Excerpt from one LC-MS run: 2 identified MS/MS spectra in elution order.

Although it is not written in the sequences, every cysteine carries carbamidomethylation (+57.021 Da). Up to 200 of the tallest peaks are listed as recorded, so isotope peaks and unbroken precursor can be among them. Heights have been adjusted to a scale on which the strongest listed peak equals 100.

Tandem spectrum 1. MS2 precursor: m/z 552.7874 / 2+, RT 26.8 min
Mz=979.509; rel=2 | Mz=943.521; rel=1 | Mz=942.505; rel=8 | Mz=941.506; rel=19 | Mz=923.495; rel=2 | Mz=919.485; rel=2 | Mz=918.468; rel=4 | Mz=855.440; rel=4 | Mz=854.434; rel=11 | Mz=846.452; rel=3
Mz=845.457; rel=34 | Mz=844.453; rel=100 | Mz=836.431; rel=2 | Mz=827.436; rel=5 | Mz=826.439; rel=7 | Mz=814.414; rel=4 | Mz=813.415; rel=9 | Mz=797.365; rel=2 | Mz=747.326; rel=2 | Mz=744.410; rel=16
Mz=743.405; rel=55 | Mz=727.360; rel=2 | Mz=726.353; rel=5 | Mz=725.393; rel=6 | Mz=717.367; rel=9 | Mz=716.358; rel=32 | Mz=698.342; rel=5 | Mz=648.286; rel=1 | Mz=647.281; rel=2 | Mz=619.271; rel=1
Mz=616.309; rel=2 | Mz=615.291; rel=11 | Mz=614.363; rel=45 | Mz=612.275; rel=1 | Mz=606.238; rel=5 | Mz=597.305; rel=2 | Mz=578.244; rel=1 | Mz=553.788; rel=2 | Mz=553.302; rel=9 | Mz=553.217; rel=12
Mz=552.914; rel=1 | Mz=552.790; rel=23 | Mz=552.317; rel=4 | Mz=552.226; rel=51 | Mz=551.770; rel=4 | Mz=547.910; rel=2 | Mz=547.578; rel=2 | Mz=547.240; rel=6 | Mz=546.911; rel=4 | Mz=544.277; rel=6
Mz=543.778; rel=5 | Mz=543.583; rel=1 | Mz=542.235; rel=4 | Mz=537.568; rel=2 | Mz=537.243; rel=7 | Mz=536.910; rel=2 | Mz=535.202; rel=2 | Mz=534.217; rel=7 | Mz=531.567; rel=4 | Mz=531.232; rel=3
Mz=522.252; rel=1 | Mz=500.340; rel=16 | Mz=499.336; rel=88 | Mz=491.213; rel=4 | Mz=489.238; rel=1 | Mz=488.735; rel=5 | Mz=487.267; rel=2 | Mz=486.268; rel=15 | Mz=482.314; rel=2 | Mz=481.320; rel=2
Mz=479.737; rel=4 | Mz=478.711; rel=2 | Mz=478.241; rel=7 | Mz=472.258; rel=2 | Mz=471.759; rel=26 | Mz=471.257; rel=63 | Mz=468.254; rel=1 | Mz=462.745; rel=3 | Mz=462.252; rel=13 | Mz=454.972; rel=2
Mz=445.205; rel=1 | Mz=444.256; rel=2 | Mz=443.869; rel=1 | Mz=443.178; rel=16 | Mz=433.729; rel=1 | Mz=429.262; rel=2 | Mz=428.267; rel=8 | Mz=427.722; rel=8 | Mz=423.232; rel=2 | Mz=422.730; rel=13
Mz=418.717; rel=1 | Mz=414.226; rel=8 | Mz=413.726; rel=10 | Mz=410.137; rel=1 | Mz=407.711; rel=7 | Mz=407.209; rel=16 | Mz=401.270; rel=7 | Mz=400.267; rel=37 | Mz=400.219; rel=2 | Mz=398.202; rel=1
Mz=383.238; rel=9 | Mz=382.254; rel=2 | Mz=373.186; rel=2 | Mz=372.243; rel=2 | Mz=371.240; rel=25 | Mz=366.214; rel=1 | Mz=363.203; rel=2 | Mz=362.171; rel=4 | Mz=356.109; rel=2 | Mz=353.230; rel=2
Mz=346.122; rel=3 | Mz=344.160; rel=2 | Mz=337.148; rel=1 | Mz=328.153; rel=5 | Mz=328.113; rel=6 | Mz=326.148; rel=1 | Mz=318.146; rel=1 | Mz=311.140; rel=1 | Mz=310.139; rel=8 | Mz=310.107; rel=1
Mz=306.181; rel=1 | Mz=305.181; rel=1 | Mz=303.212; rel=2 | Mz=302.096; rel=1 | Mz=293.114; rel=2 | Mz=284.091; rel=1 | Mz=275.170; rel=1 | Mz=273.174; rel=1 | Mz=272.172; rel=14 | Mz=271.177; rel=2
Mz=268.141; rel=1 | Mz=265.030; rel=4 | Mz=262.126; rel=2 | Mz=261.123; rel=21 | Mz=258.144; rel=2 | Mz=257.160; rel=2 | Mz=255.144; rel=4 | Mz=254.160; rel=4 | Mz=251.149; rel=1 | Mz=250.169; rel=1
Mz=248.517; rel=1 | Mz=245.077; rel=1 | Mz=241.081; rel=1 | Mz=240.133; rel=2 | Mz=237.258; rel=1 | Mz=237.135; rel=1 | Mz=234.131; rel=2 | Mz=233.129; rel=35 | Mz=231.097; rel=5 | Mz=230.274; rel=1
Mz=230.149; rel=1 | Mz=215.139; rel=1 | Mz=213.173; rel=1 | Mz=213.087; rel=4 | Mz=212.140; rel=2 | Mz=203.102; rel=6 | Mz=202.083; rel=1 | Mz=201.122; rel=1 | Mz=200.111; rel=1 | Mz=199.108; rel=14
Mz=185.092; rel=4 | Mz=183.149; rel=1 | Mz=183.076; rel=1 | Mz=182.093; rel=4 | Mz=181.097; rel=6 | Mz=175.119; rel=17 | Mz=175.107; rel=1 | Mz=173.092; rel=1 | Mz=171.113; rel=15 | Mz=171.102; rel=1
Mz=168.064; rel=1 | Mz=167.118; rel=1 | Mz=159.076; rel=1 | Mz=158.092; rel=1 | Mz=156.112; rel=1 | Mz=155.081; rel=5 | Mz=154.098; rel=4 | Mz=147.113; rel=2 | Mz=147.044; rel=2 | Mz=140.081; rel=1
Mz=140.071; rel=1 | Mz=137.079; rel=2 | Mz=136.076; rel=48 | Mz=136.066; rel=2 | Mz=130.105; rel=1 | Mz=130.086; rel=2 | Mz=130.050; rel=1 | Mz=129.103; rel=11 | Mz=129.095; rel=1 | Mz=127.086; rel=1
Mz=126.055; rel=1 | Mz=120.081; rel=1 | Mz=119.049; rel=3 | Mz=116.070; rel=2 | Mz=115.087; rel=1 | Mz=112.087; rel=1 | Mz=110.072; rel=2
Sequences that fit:
1. YPTEDVPRK [0.99]
What each peak is: R-NH3 immonium 112.087, y1-H2O 129.103, y1-NH3 130.086, y1-H2O+i 130.105, Y immonium 136.076, Y immonium+i 137.079, y1 147.113, internal-PT-CO 171.113, internal-PT-H2O 181.097, internal-PT 199.108, internal-PT+i 200.111, internal-TE-CO 203.102, internal-TE-H2O 213.087, internal-TE 231.097, a2 233.129, a2+i 234.131, internal-ED 245.077, y4²⁺ 250.169, internal-PR 254.160, b2 261.123, b2+i 262.126, y2 303.212, internal-PTE-H2O 310.139, internal-PTE-H2O+i 311.140, internal-TED-H2O 328.113, internal-PTE 328.153, b3-H2O 344.160, internal-TED 346.122, internal-VPR 353.230, b3 362.171, y6-H2O²⁺ 363.203, y3-H2O 382.254, y3-NH3 383.238, y3 400.267, y3+i 401.270, y7-H2O²⁺ 413.726, y7-H2O²⁺+i 414.226, y7²⁺ 422.730, y7²⁺+i 423.232, internal-PTED 443.178, y8-H2O²⁺ 462.252, y8-NH3²⁺ 462.745, internal-DVPR 468.254, y8²⁺ 471.257, y8²⁺+i 471.759, y8²⁺+2i 472.258, b8²⁺ 479.737, y4-NH3 482.314, b4 491.213, y4 499.336, y4+i 500.340, precursor-H2O²⁺ 543.778, precursor-NH3²⁺ 544.277, precursor²⁺ 552.790, a5 578.244, b5 606.238, y5 614.363, y6-H2O 725.393, y6 743.405, y6+i 744.410, y7-H2O 826.439, y7-H2O+i 827.436, y7 844.453, y7+i 845.457, y8-H2O 923.495, y8 941.506, y8+i 942.505

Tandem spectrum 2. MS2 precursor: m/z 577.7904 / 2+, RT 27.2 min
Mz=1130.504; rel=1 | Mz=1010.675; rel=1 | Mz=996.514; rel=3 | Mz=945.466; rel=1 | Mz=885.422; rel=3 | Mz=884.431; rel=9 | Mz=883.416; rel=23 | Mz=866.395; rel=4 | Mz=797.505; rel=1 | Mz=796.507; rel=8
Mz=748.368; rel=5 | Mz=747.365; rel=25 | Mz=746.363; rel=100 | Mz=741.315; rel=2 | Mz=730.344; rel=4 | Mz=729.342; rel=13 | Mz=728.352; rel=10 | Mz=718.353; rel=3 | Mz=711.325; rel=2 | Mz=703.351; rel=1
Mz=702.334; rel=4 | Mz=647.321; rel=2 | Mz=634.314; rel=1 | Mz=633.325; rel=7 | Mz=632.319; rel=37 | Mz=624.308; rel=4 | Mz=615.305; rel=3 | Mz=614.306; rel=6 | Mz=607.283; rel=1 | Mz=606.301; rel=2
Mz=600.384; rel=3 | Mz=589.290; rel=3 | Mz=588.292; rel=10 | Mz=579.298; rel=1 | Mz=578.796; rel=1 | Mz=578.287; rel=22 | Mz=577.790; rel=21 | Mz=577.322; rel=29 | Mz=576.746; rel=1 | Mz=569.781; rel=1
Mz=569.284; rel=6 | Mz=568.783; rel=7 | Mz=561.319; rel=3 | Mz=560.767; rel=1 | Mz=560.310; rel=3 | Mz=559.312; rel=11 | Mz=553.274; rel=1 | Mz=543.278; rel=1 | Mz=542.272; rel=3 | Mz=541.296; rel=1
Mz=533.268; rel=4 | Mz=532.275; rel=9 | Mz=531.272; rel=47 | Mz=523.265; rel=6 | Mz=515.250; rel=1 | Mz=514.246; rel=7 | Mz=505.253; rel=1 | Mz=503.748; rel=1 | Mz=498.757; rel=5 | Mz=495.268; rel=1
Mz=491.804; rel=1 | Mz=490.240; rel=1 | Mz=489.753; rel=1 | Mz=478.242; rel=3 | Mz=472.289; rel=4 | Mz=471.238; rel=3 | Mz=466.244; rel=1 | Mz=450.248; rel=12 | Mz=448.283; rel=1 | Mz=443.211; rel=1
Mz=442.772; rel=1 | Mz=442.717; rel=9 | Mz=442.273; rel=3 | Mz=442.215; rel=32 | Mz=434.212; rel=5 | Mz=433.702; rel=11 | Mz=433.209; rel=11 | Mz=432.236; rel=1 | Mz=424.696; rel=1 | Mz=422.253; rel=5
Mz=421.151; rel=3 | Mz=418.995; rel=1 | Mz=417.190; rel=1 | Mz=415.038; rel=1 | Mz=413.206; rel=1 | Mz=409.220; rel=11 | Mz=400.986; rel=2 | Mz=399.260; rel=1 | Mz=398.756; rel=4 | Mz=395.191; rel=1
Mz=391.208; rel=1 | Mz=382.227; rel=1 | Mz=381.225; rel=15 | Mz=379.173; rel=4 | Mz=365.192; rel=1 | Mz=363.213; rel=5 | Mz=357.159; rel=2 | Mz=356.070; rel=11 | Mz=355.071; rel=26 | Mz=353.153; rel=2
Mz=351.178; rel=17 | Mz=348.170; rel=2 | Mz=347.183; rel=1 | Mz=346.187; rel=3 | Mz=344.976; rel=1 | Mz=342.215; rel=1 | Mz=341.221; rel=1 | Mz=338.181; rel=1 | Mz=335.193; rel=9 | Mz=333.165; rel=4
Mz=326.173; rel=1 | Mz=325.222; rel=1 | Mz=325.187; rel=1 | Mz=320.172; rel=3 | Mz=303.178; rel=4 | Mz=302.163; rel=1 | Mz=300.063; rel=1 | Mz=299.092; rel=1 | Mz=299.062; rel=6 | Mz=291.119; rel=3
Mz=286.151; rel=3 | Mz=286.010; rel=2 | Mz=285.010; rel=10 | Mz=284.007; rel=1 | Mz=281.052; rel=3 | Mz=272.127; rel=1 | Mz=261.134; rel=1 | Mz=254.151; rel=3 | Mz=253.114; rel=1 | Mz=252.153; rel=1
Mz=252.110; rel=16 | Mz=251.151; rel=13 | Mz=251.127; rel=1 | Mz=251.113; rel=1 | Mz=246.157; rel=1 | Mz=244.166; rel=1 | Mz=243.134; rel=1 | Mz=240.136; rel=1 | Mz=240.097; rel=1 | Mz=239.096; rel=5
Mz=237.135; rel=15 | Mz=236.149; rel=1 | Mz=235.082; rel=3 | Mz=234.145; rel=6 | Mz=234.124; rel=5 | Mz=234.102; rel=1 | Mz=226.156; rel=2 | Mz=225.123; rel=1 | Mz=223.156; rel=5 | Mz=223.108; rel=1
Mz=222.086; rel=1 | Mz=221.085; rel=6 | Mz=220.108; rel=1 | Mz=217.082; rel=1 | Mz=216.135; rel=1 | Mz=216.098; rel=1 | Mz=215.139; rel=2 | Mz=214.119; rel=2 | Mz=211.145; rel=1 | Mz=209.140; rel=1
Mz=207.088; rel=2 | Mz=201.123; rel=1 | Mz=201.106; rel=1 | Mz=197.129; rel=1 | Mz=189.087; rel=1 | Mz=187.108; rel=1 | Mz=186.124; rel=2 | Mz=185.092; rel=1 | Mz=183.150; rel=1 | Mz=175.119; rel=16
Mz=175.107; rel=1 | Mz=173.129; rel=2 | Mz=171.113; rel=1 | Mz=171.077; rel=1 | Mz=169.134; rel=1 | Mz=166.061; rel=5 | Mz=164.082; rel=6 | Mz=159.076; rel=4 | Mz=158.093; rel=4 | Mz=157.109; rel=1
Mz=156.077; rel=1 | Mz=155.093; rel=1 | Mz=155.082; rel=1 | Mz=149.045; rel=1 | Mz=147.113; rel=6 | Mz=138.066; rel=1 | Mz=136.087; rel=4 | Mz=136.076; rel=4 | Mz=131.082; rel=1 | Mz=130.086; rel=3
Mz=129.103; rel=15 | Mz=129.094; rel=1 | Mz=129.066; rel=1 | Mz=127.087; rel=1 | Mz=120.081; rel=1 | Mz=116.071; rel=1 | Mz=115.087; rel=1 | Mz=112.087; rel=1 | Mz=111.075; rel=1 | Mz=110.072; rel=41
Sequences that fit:
1. ASLHNTPMGAR [0.99]
What each peak is: H immonium 110.072, H immonium+i 111.075, R-NH3 immonium 112.087, internal-GA 129.066, a2 131.082, y1-H2O 157.109, y1-NH3 158.093, b2 159.076, internal-SL-CO 173.129, y1 175.119, internal-SL 201.123, internal-NT 216.098, internal-LH-CO 223.156, a3 244.166, y2 246.157, internal-LH 251.151, internal-HN 252.110, internal-LH+i 252.153, internal-HN+i 253.114, b3-H2O 254.151, y3-NH3 286.151, y3 303.178, internal-SLH-H2O 320.172, internal-SLH 338.181, internal-PMGA 357.159, internal-LHN 365.192, a4 381.225, a4+i 382.227, b4-H2O 391.208, b4 409.220, y4-NH3 417.190, y8-H2O²⁺ 433.209, y8-NH3²⁺ 433.702, y8²⁺ 442.215, y8²⁺+i 442.717, internal-LHNT 466.244, y9-H2O²⁺ 489.753, y9-NH3²⁺ 490.240, a5 495.268, y9²⁺ 498.757, b5-H2O 505.253, y5-NH3 514.246, y5-NH3+i 515.250, b5 523.265, y5 531.272, y5+i 532.275, y10-H2O²⁺ 533.268, y10²⁺ 542.272, precursor-H2O²⁺ 568.783, precursor-H2O²⁺+i 569.284, precursor-H2O²⁺+2i 569.781, precursor²⁺ 577.790, precursor²⁺+i 578.287, b6-H2O 606.301, b6-NH3 607.283, y6-H2O 614.306, y6-H2O+i 615.305, b6 624.308, y6 632.319, y6+i 633.325, b7-H2O 703.351, y7-H2O 728.352, y7-NH3 729.342, y7-NH3+i 730.344, y7 746.363, y7+i 747.365, y7+2i 748.368, y8-NH3 866.395, y8 883.416, y9 996.514

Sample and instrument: The sample material stems from Homo sapiens. Fragmented by HCD.